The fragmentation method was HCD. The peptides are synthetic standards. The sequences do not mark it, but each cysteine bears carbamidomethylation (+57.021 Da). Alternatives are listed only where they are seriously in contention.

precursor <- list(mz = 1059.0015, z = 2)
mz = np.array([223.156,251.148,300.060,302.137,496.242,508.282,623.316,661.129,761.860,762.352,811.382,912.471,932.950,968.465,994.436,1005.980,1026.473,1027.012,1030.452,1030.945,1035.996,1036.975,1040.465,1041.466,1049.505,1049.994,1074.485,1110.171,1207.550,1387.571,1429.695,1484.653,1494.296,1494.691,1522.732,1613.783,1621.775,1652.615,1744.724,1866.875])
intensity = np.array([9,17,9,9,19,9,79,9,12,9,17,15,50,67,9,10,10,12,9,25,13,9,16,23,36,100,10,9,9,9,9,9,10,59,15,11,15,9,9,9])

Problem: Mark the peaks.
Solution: 496.24 (y4), 1494.69 (y13), 1866.88 (y17), 251.15 (b2), 508.28 (b5), 623.32 (b6), 994.44 (b9), 1207.55 (b11), 761.86 (b14^2), 1621.78 (b15), 811.38 (b15^2), 932.95 (b17^2), 968.47 (b18^2), 223.16 (a2), 1049.99 (precursor-H2O^2)

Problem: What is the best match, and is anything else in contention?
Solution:
- HIGSIDPNCNVSEVVKDAY 99%

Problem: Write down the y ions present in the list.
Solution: y4, y13 and y17.

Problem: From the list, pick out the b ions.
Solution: b2, b5, b6, b9, b11, b14, b15, b17 and b18.

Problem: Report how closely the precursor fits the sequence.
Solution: That is an error of -0.5 ppm, since the calculated m/z is 1059.0020.